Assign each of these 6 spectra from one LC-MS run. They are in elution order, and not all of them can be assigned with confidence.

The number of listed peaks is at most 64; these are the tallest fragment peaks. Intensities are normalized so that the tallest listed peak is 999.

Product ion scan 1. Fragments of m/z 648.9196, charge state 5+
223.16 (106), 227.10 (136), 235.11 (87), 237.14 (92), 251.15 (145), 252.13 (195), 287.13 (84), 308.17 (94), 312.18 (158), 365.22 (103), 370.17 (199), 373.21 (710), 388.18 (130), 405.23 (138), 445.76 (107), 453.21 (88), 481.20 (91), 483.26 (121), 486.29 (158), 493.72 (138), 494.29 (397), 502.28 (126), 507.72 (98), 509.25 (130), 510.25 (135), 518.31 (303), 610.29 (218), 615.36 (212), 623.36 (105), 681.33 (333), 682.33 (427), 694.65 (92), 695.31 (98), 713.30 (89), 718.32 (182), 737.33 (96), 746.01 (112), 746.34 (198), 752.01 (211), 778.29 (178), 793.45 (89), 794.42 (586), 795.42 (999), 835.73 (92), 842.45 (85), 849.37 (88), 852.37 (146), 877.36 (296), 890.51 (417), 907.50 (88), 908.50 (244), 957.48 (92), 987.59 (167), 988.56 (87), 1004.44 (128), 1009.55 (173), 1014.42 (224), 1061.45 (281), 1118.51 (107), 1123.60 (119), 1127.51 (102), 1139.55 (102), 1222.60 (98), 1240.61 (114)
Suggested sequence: VEDHC(+57.02)HVHPDADGYRPPVATPPGIHIPEK
Conf.: 0.90
Assignments: y(3) = 373.21; y(4) = 486.29; y(5) = 623.36; y(5)^2 = 312.18; y(7) = 793.45; y(8) = 890.51; y(8)^2 = 445.76; y(9)^2 = 494.29; b(4) = 481.20; b(6) = 778.29; b(7) = 877.36; b(8) = 1014.42; b(8)^2 = 507.72; b(18)^3 = 694.65; b(19)^3 = 718.32; b(20)^2 = 1127.51; b(20)^3 = 752.01; b(23)^3 = 835.73; b(20)-H2O^2 = 1118.51; a(7) = 849.37; int PPG = 252.13; int GIH = 308.17; int PPVA = 365.22; int PGIH = 405.23; int PPGIH = 502.28; int PGIHI = 518.31; int PPGIHI = 615.36

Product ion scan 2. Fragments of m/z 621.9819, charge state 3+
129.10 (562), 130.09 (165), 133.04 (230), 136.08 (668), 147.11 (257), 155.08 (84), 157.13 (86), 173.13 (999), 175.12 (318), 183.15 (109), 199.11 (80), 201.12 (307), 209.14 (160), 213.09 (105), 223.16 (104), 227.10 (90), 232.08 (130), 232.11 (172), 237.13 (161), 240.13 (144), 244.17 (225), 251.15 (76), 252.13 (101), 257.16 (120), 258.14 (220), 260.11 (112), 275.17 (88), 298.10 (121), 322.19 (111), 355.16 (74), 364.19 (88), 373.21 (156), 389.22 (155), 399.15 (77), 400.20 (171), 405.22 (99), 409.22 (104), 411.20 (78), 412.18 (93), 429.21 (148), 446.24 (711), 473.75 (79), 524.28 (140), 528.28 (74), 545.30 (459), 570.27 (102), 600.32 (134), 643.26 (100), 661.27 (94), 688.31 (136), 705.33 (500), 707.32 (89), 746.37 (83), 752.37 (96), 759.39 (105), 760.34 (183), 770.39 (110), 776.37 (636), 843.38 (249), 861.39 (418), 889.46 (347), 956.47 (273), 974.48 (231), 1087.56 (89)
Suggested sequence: SLYVHC(+57.02)TILAC(+57.02)VGNQK at M+1
Conf.: 0.99
Assignments: y(1) = 147.11; y(2) = 275.17; y(3) = 389.22; y(4) = 446.24; y(5) = 545.30; y(6) = 705.33; y(7) = 776.37; y(8) = 889.46; b(2) = 201.12; b(3) = 364.19; b(5) = 600.32; b(6) = 760.34; b(7) = 861.39; b(8) = 974.48; b(9) = 1087.56; y(1)-H2O = 129.10; y(1)-NH3 = 130.09; y(2)-H2O = 257.16; y(2)-NH3 = 258.14; y(4)-NH3 = 429.21; y(5)-NH3 = 528.28; y(6)-NH3 = 688.31; b(7)-H2O = 843.38; b(8)-H2O = 956.47; a(2) = 173.13; int VH-CO = 209.14; int AC(+57.02) = 232.08; int C(+57.02)V-CO = 232.11; int VH = 237.13; int C(+57.02)V = 260.11; int HC(+57.02) = 298.10; int YVH = 400.20; immonium C(cam) = 133.04; immonium Y = 136.08

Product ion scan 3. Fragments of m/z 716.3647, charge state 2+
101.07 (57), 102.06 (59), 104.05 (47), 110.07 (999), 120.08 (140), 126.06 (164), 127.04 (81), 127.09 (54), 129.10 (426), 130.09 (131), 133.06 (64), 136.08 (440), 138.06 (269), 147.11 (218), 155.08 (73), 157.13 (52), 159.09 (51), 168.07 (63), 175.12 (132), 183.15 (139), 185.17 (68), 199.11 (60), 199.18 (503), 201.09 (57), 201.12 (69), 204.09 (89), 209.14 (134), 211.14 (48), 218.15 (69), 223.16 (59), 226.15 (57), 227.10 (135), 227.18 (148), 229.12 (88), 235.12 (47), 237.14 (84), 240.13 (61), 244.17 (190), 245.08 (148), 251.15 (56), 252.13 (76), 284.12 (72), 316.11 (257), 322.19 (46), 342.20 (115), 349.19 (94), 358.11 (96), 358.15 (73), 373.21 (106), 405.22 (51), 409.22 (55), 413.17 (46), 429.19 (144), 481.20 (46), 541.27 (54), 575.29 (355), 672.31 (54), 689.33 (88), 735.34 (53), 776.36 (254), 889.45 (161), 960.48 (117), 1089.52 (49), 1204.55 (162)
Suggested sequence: LLDEALSNPEMAK at M+1
Conf.: 0.99
Assignments: y(1) = 147.11; y(2) = 218.15; y(3) = 349.19; y(5) = 575.29; y(6) = 689.33; y(7) = 776.36; y(8) = 889.45; y(9) = 960.48; y(10) = 1089.52; y(11) = 1204.55; b(2) = 227.18; b(3) = 342.20; y(1)-H2O = 129.10; y(1)-NH3 = 130.09; y(2)-NH3 = 201.12; y(6)-NH3 = 672.31; a(2) = 199.18; int DEA = 316.11; immonium E = 102.06; immonium M = 104.05

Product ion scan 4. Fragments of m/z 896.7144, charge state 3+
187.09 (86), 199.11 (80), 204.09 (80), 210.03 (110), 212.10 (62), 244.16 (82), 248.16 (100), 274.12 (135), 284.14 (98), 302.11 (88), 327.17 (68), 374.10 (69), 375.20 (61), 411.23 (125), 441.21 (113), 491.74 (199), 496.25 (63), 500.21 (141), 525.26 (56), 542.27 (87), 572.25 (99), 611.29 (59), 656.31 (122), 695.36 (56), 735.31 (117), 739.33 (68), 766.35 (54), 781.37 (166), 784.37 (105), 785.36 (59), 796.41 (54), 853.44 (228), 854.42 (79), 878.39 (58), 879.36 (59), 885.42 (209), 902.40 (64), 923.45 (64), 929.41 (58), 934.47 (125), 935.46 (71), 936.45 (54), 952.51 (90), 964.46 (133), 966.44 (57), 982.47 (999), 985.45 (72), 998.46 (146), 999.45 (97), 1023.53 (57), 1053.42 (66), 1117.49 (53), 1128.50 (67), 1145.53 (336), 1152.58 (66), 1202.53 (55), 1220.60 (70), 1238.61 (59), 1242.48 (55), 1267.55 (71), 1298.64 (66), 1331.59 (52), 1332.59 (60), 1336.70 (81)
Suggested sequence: FKMDPDEYSEFDEEALQDFMAK at M+3
Conf.: 0.60
Assignments: y(4) = 496.25; y(6) = 739.33; y(8) = 923.45; b(10) = 1242.48

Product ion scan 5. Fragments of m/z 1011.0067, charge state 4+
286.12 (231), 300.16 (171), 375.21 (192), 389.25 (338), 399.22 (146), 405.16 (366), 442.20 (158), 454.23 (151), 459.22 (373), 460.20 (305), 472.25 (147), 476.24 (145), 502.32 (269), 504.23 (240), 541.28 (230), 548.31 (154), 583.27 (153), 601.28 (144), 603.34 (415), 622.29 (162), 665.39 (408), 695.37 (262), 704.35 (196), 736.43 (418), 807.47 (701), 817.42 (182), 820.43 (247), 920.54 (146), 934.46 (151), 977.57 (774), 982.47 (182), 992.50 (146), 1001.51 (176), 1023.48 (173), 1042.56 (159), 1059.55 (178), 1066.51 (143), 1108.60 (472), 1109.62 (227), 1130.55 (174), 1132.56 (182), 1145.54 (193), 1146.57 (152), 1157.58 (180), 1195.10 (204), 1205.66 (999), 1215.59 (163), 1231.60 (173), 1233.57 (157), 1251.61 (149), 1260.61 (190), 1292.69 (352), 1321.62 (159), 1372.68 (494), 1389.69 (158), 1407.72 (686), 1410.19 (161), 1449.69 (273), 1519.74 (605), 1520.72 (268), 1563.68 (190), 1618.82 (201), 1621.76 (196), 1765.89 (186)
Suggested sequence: SSLTTETGYMHIQATKPDSIGVAMIDSPMGLAAYILEK at M+1
Conf.: 0.90
Assignments: y(4) = 502.32; y(5) = 665.39; y(6) = 736.43; y(7) = 807.47; y(8) = 920.54; y(9) = 977.57; y(10) = 1108.60; y(11) = 1205.66; y(11)^2 = 603.34; y(12) = 1292.69; y(13) = 1407.72; y(35)^3 = 1251.61; b(12) = 1321.62; b(13) = 1449.69; b(14) = 1520.72; b(15) = 1621.76; b(23)^2 = 1195.10; b(24)^2 = 1260.61; y(13)-H2O = 1389.69; y(13)-H2O^2 = 695.37; y(15)-H2O^2 = 817.42; b(5)-H2O = 472.25; b(6)-H2O = 601.28; int PMG = 286.12; int PMGLAA = 541.28

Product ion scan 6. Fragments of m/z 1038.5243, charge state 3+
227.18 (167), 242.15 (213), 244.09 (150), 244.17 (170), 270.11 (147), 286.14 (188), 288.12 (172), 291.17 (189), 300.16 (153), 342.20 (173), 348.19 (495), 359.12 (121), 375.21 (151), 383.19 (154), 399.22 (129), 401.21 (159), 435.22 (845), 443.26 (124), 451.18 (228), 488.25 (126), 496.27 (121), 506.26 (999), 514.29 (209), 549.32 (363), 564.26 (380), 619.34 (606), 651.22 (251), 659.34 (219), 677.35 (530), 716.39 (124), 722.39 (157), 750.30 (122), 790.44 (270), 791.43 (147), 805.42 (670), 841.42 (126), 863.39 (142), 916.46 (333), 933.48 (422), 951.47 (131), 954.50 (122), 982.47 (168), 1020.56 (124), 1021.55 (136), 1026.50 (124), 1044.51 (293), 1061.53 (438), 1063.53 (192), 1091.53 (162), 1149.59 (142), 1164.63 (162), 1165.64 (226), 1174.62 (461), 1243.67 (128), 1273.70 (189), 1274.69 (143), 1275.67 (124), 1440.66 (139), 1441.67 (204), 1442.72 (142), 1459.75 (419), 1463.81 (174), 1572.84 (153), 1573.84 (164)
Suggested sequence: LIDTAYIYENEDVIGEVLQQWLASGSGK at M+2
Conf.: 0.98
Assignments: y(3) = 291.17; y(4) = 348.19; y(5) = 435.22; y(6) = 506.26; y(7) = 619.34; y(8) = 805.42; y(9) = 933.48; y(10) = 1061.53; y(11) = 1174.62; y(12) = 1273.70; y(14) = 1459.75; y(15) = 1572.84; b(2) = 227.18; b(3) = 342.20; b(5) = 514.29; b(6) = 677.35; b(7) = 790.44; b(12) = 1440.66; y(6)-H2O = 488.25; y(9)-NH3 = 916.46; y(10)-NH3 = 1044.51; y(14)-NH3 = 1442.72; b(5)-H2O = 496.27; b(6)-H2O = 659.34; int LQ = 242.15; int EN = 244.09; int DTA-H2O = 270.11; int GEV = 286.14; int DTA = 288.12; int IGE = 300.16; int NED = 359.12; int VIGE = 399.22; int IDTA = 401.21; int DTAY = 451.18; b(12) isotope = 1441.67; y(15) isotope = 1573.84

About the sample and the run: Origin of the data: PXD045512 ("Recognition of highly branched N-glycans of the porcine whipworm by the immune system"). Sampled organism(s): Trichuris suis. Proteins were digested with trypsin. Mass spectrometer: Q Exactive.